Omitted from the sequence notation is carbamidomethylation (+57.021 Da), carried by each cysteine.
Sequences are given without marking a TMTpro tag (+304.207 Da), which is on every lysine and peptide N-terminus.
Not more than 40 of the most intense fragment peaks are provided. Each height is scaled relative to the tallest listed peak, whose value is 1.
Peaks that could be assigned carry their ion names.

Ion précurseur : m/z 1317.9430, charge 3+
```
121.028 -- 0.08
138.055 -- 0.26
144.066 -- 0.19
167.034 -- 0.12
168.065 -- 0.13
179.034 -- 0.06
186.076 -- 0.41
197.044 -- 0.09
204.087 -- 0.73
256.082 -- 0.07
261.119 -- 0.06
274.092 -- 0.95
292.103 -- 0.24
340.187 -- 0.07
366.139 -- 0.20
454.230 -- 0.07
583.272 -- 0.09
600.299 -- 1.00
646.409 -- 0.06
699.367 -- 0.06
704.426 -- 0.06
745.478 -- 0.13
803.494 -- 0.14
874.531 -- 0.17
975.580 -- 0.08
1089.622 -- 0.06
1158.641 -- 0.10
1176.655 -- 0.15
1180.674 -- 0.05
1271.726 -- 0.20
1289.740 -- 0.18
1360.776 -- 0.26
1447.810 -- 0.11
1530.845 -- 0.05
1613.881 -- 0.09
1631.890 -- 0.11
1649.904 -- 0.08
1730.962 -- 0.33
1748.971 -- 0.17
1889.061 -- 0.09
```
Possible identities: not identified
Precursor neutral mass: 3950.807 Da

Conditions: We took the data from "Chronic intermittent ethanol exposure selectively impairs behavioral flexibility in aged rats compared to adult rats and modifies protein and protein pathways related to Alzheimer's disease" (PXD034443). Species: Rattus norvegicus. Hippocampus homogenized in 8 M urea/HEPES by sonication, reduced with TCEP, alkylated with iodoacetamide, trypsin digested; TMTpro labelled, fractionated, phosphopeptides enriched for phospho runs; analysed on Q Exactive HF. Experimental condition: material: hippocampus; time: young adult (8 weeks old at start); tmt mix: ethanol gavage and water gavage rats; fraction: 13. Protein digestion was performed with trypsin. The experiment used Q Exactive HF as its mass spectrometer.